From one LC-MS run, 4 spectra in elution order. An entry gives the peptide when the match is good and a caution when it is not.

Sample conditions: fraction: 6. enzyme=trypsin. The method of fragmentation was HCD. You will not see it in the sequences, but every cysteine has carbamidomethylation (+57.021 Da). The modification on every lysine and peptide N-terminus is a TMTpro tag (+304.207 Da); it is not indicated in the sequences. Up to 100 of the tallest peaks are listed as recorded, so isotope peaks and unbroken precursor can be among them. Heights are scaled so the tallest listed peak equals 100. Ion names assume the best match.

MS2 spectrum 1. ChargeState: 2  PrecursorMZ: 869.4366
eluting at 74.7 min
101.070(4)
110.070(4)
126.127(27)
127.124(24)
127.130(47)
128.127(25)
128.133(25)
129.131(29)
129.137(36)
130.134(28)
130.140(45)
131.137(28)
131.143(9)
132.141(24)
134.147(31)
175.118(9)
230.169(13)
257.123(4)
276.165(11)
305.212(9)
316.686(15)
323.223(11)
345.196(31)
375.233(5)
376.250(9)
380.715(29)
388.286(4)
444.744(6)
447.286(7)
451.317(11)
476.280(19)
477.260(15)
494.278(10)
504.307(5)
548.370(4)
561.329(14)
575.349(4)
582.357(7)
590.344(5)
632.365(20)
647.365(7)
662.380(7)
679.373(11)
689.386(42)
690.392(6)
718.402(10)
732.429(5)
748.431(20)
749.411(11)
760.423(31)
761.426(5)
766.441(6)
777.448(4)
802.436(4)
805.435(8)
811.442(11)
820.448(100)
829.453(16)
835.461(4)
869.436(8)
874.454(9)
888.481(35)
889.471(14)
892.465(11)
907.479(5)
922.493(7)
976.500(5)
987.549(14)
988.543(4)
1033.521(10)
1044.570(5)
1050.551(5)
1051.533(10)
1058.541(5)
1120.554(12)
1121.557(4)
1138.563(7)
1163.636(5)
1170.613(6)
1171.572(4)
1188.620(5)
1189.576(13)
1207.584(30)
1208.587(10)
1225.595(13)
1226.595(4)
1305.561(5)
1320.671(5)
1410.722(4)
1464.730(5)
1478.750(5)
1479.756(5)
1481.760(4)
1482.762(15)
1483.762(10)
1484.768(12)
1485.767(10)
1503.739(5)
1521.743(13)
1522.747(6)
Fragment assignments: 451.32 y1 +K, 582.36 y2 +M, 766.44 y4 +PS, 477.26 b2 +GD, 590.34 b3 +L, 647.37 b4 +G, 718.40 b5 +A, 805.44 b6 +S, 748.43 y4-H2O, 749.41 y4-NH3, 835.46 y5-H3PO4, 922.49 y6-H3PO4, 1050.55 y8-H3PO4, 1163.64 y9-H3PO4, 874.45 b7-H3PO4, 1058.54 b9-H3PO4, 1189.58 b10-H3PO4, 820.45 prec-H3PO4 2+, 869.44 prec 2+, 305.21 whole tag, 126.13 tag reporter, 127.12 tag reporter, 127.13 tag reporter, 128.13 tag reporter, 128.13 tag reporter, 129.13 tag reporter, 129.14 tag reporter, 130.13 tag reporter, 130.14 tag reporter, 131.14 tag reporter, 131.14 tag reporter, 132.14 tag reporter, 134.15 tag reporter
Candidate: GDLGASS(+79.97)PSMK
How sure: toss-up, 50%
Other contenders: GDLGASSPS(+79.97)MK, toss-up, 45%

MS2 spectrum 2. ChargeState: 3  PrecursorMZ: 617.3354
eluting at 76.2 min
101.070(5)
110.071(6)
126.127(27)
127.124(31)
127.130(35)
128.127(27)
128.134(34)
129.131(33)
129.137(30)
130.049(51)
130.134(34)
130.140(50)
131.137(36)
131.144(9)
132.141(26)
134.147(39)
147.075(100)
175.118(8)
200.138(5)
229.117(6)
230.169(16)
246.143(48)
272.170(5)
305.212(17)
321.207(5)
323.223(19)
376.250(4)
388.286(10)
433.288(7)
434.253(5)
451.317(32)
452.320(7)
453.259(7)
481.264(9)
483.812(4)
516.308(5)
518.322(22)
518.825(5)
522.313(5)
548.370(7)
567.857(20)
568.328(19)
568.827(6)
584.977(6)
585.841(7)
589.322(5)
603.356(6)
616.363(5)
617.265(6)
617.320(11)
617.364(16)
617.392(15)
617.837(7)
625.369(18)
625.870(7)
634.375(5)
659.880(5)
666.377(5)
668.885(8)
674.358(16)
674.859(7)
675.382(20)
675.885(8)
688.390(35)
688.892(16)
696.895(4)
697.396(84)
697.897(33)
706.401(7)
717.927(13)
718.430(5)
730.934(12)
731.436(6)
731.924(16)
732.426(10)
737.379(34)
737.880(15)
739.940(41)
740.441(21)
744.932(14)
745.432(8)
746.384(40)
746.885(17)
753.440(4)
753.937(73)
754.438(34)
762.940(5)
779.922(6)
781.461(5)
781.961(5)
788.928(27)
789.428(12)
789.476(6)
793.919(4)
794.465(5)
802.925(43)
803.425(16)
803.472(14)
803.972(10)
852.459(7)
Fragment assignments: 147.08 y1 +Q, 246.14 y2 +V, 433.29 b2 2+ +KQ, 483.81 b3 2+ +T, 674.36 b6 2+ +S(+79.97)VD, 746.38 b8 2+ +SG, 802.93 b9 2+ +I, 852.46 b10 2+ +V, 229.12 y2-NH3, 518.32 b4-H3PO4 2+, 567.86 b5-H3PO4 2+, 625.37 b6-H3PO4 2+, 668.89 b7-H3PO4 2+, 697.40 b8-H3PO4 2+, 737.38 b8-H2O 2+, 753.94 b9-H3PO4 2+, 793.92 b9-H2O 2+, 803.47 b10-H3PO4 2+, 101.07 immonium Q, 305.21 whole tag, 126.13 tag reporter, 127.12 tag reporter, 127.13 tag reporter, 128.13 tag reporter, 128.13 tag reporter, 129.13 tag reporter, 129.14 tag reporter, 130.13 tag reporter, 130.14 tag reporter, 131.14 tag reporter, 131.14 tag reporter, 132.14 tag reporter, 134.15 tag reporter, 518.83 b4-H3PO4 2+ 13C, 625.87 b6-H3PO4 2+ 13C, 674.86 b6 2+ 13C, 697.90 b8-H3PO4 2+ 13C, 737.88 b8-H2O 2+ 13C, 746.89 b8 2+ 13C, 754.44 b9-H3PO4 2+ 13C, 803.43 b9 2+ 13C, 803.97 b10-H3PO4 2+ 13C
Candidate: KQTS(+79.97)VDSGIVQ
How sure: very likely, 95%
Other contenders: none in contention
Precursor mass error: +0.0 ppm | Residues the ladder does not order: K1-Q2, S4-D6, S7-G8

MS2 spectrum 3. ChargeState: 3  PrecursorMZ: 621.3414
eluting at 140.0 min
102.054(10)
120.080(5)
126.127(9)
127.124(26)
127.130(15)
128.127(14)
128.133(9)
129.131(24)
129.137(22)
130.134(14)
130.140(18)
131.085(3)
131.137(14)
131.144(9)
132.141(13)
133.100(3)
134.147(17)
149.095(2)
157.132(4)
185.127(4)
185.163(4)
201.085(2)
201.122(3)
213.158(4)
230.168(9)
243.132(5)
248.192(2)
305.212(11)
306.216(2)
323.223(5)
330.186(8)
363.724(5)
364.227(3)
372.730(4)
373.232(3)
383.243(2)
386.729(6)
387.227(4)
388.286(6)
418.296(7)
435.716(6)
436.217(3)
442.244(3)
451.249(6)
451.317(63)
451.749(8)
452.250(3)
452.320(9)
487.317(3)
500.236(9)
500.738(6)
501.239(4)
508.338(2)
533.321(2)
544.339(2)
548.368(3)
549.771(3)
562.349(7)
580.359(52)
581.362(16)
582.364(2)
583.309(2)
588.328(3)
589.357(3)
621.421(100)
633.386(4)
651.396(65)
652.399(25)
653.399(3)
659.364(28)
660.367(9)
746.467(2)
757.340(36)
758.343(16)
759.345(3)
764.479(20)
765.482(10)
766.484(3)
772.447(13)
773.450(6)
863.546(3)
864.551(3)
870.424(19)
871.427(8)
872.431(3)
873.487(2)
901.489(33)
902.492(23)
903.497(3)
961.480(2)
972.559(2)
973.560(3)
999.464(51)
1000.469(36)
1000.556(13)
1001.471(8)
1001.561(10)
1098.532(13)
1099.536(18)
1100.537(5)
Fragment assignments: 451.32 y1 +K, 580.36 y2 +E, 651.40 y3 +A, 764.48 y4 +L, 863.55 y5 +V, 418.30 b1 +I, 757.34 b4 +S(+79.97)GD, 870.42 b5 +L, 999.46 b6 +E, 1098.53 b7 +V, 562.35 y2-H2O, 633.39 y3-H2O, 746.47 y4-H2O, 487.32 b2-H3PO4, 544.34 b3-H3PO4, 659.36 b4-H3PO4, 772.45 b5-H3PO4, 901.49 b6-H3PO4, 1000.56 b7-H3PO4, 157.13 int(LA-CO), 185.13 int(LA), 185.16 int(VL-CO), 201.09 int(AE), 213.16 int(VL), 243.13 int(LE), 102.05 immonium E, 305.21 whole tag, 126.13 tag reporter, 127.12 tag reporter, 127.13 tag reporter, 128.13 tag reporter, 128.13 tag reporter, 129.13 tag reporter, 129.14 tag reporter, 130.13 tag reporter, 130.14 tag reporter, 131.14 tag reporter, 131.14 tag reporter, 132.14 tag reporter, 134.15 tag reporter, 306.22 whole tag 13C, 452.32 y1 13C, 581.36 y2 13C, 582.36 y2 13C2, 652.40 y3 13C, 653.40 y3 13C2, 660.37 b4-H3PO4 13C, 758.34 b4 13C, 759.35 b4 13C2, 765.48 y4 13C, 766.48 y4 13C2, 773.45 b5-H3PO4 13C, 871.43 b5 13C, 872.43 b5 13C2, 902.49 b6-H3PO4 13C, 903.50 b6-H3PO4 13C2, 1000.47 b6 13C, 1001.47 b6 13C2, 1001.56 b7-H3PO4 13C
Candidate: IS(+79.97)GDLEVLAEK
How sure: near certain, 98%
Other contenders: none in contention
Precursor mass error: -3.8 ppm | Residues the ladder does not order: S2-D4

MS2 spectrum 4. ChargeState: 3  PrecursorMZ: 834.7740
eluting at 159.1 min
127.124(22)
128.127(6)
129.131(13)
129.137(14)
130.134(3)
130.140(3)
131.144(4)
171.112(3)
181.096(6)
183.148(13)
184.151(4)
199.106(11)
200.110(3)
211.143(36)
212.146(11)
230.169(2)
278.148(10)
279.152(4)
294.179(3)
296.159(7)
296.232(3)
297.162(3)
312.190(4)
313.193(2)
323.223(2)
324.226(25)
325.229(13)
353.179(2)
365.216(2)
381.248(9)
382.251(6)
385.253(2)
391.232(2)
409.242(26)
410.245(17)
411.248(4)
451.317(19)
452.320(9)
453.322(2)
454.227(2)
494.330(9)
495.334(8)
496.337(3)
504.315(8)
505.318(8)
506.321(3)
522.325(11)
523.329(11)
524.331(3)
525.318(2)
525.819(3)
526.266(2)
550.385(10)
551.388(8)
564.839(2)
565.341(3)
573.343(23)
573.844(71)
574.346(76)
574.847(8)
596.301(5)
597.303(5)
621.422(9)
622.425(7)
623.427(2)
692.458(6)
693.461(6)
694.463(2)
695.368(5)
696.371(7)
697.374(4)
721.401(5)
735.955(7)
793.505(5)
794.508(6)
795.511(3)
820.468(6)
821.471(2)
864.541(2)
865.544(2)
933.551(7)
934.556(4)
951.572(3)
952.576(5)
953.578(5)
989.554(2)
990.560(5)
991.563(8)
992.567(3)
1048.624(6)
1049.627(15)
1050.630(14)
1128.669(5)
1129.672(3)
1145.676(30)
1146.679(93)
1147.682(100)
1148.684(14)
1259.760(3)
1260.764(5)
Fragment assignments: none made
Candidate: not identified